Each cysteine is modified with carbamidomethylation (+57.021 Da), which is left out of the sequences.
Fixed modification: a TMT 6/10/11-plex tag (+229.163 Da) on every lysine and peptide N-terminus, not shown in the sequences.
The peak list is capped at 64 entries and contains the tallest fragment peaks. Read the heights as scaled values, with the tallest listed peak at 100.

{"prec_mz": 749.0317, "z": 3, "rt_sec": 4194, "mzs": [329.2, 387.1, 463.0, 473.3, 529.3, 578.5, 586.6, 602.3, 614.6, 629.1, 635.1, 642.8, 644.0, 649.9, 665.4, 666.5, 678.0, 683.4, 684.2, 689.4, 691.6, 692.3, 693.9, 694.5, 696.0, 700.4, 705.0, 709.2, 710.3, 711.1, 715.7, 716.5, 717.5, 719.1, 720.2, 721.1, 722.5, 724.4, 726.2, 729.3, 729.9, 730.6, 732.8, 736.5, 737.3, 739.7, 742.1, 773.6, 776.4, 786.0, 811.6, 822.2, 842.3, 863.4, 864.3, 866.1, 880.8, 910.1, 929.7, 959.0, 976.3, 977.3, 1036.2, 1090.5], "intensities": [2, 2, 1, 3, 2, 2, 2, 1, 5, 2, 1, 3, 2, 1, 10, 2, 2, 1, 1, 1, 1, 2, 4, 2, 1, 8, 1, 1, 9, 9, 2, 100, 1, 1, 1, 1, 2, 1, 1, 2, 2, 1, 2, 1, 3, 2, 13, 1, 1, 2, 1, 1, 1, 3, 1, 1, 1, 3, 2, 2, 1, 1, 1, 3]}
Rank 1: VPVASPS[+79.9663]AHNISSSSGAPDR [75%]; else VPVAS[+79.9663]PSAHNISSSSGAPDR [25%]
Same sequence; the site is what is uncertain.
Source protein: Serine/threonine-protein kinase MARK2 (Mark2, Q05512)
Protein's organism: Mus musculus
Fragment assignments, taking the likeliest candidate:
387.1 y3
529.3 b9-H3PO4^2+
586.6 b10-H3PO4^2+
614.6 y12^2+
642.8 b11-H3PO4^2+
665.4 b5-H2O
666.5 b5-H2O 13C
716.5 precursor-H3PO4^3+
863.4 y9
864.3 y9 13C
910.1 y19-H3PO4^2+
1090.5 y11

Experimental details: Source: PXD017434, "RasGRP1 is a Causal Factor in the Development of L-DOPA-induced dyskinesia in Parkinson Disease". Taxonomy: Mus musculus. The sample: material: striatum; treatment: L-DOPA; extract: phosphopeptide enrichment (Fe-NTA). The digesting enzyme was trypsin. The instrument was Orbitrap Fusion, and the fragmentation method was CID. Fragment m/z values are accurate only to about 0.5.